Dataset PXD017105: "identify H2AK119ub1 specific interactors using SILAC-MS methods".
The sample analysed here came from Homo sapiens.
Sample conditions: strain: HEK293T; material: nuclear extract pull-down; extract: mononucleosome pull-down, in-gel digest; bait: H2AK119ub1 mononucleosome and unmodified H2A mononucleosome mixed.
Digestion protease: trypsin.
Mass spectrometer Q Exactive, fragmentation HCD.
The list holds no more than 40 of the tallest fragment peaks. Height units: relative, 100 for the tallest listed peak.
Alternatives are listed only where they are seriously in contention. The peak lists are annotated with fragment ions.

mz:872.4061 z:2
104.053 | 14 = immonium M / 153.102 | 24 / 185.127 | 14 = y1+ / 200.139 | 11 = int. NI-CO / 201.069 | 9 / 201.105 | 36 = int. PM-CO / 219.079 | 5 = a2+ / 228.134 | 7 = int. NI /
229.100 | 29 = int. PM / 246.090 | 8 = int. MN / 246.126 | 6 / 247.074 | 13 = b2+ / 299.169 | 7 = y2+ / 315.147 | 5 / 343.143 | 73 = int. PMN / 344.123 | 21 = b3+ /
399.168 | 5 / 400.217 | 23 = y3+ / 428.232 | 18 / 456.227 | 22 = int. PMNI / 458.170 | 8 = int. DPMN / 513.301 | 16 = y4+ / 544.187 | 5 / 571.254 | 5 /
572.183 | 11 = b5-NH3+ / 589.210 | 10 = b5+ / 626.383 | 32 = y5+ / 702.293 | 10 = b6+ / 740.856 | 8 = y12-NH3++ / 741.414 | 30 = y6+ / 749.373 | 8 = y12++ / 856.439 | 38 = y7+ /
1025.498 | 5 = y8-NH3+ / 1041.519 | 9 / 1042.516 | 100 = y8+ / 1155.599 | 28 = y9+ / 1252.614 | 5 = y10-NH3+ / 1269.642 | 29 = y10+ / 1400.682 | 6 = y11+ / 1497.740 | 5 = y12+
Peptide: MDPMNIWDDIITNR[+10.0083]
Chance of being right: 99%
Modifications: a heavy SILAC label on R14 | Chemical formula: C68[13C]6H116N16[15N]4O24S2 | Error: -1.1 ppm | Explained intensity: 88% | Backbone bonds with an ion: 12 of 13 | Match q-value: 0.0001 | Protein match: DNA-dependent protein kinase catalytic subunit (PRKDC, P78527) | Organism: Homo sapiens | Measured neutral mass: 1742.798 Da